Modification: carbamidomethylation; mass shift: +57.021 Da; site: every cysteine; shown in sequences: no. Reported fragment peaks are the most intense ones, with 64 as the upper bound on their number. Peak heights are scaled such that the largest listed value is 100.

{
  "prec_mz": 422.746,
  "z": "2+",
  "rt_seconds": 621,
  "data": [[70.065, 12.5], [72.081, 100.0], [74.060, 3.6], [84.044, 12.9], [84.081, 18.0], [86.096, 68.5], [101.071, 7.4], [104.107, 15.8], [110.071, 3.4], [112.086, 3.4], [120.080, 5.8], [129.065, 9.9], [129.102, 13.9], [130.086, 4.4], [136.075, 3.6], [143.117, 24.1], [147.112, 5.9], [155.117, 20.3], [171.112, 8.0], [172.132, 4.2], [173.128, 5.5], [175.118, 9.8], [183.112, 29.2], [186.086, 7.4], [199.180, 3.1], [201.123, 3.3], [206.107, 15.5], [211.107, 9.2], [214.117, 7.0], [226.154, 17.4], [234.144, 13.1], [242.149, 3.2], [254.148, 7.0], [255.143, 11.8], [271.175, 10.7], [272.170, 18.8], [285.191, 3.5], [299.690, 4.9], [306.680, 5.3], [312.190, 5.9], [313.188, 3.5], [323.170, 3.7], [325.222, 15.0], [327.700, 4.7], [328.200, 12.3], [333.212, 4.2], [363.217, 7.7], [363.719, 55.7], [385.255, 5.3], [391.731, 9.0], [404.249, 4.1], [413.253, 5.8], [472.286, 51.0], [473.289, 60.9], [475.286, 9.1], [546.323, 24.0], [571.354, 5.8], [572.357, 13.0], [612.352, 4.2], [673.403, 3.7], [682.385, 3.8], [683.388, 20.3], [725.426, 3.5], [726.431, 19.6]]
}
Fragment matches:
y1 +K: 147.112
y2 +S: 234.144
y3 +V: 333.212
y4 +A: 404.249
y5 +A: 475.286
y6 +A: 546.323
b2 +AG: 129.065
b3 +G: 186.086
y1-H2O: 129.102
y1-NH3: 130.086
a2: 101.071
internal AAA: 214.117
internal GIA: 242.149
internal GIAA: 313.188
imm V: 72.081
imm K-NH3: 84.081
imm L/I: 86.096
Best match: AGGIAAAVSK (prob. 0.98)
Theoretical neutral mass: 843.4814 Da
Matched intensity: 34%
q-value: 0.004
From protein: ADP/ATP translocase 1 (Slc25a4, P48962)
Protein's organism: Mus musculus
Specificity: one end was not made by the enzyme
Stretches of unproven order: A1-G2

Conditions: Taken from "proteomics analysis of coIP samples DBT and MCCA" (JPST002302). Sample organism: Mus musculus. Sample details: genotype: wild type; treatment: anti-DBT antibody pull-down. Proteins were subjected to digestion with trypsin. Fragmentation: HCD; instrument: Q Exactive.